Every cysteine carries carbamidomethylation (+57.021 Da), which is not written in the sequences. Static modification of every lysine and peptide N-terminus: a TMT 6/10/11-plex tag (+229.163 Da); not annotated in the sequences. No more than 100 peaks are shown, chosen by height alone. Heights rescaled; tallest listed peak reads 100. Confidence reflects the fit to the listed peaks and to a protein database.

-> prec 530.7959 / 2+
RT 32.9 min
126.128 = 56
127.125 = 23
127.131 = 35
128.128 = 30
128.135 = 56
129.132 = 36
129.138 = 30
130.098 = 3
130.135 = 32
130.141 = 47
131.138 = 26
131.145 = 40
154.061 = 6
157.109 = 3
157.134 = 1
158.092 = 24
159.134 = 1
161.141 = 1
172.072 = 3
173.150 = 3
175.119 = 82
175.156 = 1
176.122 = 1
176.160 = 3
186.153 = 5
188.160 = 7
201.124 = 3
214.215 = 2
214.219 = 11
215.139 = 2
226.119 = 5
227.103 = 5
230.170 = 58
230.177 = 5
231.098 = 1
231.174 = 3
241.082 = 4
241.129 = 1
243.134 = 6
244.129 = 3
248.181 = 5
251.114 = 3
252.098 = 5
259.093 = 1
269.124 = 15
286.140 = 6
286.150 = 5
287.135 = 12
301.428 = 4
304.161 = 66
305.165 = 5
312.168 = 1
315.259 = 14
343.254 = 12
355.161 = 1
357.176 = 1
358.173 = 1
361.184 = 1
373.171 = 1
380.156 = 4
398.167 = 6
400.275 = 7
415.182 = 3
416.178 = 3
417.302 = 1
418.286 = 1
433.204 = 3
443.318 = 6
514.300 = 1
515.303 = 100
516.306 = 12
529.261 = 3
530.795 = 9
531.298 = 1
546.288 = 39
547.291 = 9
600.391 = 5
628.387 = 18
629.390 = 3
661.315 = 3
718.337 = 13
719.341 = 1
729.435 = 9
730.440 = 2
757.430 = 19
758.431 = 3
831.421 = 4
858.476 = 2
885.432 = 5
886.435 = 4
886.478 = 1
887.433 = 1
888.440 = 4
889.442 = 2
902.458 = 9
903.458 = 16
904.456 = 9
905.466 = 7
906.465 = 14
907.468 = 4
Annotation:
mz,ion
175.119,y1
304.161,y2
433.204,y3
546.288,y4
661.315,y5
718.337,y6
343.254,b1
400.275,b2
515.303,b3
628.387,b4
757.430,b5
886.478,b6
157.109,y1-H2O
158.092,y1-NH3
286.150,y2-H2O
287.135,y2-NH3
416.178,y3-NH3
315.259,a1
600.391,a4
729.435,a5
858.476,a6
530.795,p++
215.139,internal IE-CO
231.098,internal EE-CO
241.082,internal EE-H2O
243.134,internal IE
259.093,internal EE
286.140,internal GDI
415.182,internal GDIE
230.170,whole tag
126.128,reporter
127.125,reporter
127.131,reporter
128.128,reporter
128.135,reporter
129.132,reporter
129.138,reporter
130.135,reporter
130.141,reporter
131.138,reporter
131.145,reporter
176.122,y1 isotope
231.174,whole tag isotope
305.165,y2 isotope
516.306,b3 isotope
531.298,p++ isotope
547.291,y4 isotope
629.390,b4 isotope
719.341,y6 isotope
730.440,a5 isotope
758.431,b5 isotope
Shortlist:
- IGDIEER, confident
Mods: only the fixed ones | Intensity explained: 83% | Bonds covered: 6 of 6 | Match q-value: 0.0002 | Source protein: Rabphilin-3A (Rph3a, P47708) | Measured neutral mass: 1059.577 Da | Stretches of unproven order: none

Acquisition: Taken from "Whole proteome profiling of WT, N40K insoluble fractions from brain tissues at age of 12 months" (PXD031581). Species of origin: Mus musculus. The sample: run type: fraction series; material: hippocampus; time: 12 months of age; extract: RIPA-insoluble fraction (8 M urea, 2% SDS); tmt mix: wild type and N40K transgenic; fraction: 25. Proteins were digested with trypsin. Instrument: Q Exactive HF (fragmentation by HCD).